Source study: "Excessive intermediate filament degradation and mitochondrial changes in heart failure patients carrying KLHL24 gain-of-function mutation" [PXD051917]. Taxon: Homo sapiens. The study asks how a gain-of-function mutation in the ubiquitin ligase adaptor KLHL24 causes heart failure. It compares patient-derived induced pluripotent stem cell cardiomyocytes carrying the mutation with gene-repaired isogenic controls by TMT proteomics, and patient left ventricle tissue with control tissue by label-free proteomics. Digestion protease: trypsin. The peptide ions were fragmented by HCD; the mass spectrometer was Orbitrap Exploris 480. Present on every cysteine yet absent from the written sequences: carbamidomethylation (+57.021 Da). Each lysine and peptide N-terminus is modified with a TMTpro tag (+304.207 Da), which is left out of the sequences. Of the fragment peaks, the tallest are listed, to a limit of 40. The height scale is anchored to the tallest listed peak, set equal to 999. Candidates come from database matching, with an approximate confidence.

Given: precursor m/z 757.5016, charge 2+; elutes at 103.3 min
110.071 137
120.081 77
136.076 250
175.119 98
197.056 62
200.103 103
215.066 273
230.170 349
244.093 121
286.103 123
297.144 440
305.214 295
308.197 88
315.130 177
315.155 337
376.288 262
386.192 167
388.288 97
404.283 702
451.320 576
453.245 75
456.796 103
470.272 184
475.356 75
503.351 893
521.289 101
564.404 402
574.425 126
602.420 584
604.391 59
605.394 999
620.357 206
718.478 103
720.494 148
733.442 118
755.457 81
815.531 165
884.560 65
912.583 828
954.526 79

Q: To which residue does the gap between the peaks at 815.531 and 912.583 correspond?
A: The separation is 97.052, consistent with proline (P) at residue mass 97.053.

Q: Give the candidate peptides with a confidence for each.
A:
#1 VVVPPLPGK, 99%

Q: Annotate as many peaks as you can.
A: tag ion = 305.214; internal PPL = 308.197; a1 = 376.288; b1 = 404.283; y1 = 451.320; y6^2 = 456.796; a2 = 475.356; b2 = 503.351; a3 = 574.425; b3 = 602.420; y3 = 605.394; y4 = 718.478; y5 = 815.531; y6 = 912.583
Apparently also in the isolation window: SEVIGDGNQIEIEIPPTR (3+), giving y1 = 175.119; y4 = 470.272; b2 = 521.289; b3 = 620.357; b4 = 733.442; y8 = 954.526